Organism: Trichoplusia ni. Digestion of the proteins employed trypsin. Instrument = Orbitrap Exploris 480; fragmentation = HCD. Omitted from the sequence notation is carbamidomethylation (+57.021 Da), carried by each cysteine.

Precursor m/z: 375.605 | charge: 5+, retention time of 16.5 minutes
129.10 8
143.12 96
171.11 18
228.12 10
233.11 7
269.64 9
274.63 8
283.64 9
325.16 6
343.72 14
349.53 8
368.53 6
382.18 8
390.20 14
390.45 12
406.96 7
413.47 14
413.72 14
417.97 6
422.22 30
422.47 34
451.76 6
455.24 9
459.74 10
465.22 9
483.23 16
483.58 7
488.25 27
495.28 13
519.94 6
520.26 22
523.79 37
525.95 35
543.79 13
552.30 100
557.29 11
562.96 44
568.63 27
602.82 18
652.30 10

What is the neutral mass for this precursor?
A neutral mass of 1872.989 Da follows from (m/z − 1.00728) × 5.

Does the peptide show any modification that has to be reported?
Modifications to report: none.

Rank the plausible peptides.
AVQGRGTTGGSTDRGRLGK (firm, 99%)

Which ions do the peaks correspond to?
343.72 (y6++) | 451.76 (y8++) | 495.28 (y9++) | 523.79 (y10++) | 349.53 (y10+++) | 552.30 (y11++) | 368.53 (y11+++) | 602.82 (y12++) | 525.95 (y16+++) | 568.63 (y17+++) | 171.11 (b2) | 519.94 (b16+++) | 129.10 (y1-H2O) | 543.79 (y11-NH3++) | 143.12 (a2)

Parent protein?
Coatomer subunit beta (LOC113506395, A0A7E5WW29), residues 692 to 710 (not unique: other genes encoding it, 1).

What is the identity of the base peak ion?
It is y11++ at m/z 552.30: the last 11 residues (GGSTDRGRLGK), charge 2+.